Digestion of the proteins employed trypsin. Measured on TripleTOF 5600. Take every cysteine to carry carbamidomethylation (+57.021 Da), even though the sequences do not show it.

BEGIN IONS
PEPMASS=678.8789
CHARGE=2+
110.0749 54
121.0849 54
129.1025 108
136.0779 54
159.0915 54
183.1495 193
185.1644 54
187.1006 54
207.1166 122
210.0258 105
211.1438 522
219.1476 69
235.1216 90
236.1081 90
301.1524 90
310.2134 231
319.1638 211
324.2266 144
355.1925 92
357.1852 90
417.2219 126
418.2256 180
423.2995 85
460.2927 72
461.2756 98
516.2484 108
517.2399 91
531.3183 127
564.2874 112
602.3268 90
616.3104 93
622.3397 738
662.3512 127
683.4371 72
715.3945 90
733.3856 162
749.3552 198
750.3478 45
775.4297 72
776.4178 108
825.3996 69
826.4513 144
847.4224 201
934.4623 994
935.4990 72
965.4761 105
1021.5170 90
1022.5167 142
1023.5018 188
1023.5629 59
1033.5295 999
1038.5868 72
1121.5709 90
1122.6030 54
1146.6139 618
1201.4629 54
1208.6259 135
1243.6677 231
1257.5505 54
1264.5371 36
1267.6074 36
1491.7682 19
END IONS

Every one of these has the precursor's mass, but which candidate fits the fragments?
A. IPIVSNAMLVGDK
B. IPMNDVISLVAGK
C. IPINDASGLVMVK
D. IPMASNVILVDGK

Select A (IPIVSNAMLVGDK).

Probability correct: 99%
Annotation:
* 129.1025 = y1-H2O+
* 183.1495 = a2+
* 211.1438 = b2+
* 301.1524 = y3-H2O+
* 310.2134 = int. PIV
* 319.1638 = y3+
* 324.2266 = b3+
* 418.2256 = y4+
* 423.2995 = b4+
* 531.3183 = y5+
* 622.3397 = y12++
* 662.3512 = y6+
* 715.3945 = y7-H2O+
* 733.3856 = y7+
* 826.4513 = b8+
* 847.4224 = y8+
* 934.4623 = y9+
* 1033.5295 = y10+
* 1038.5868 = b10+
* 1146.6139 = y11+
* 1243.6677 = y12+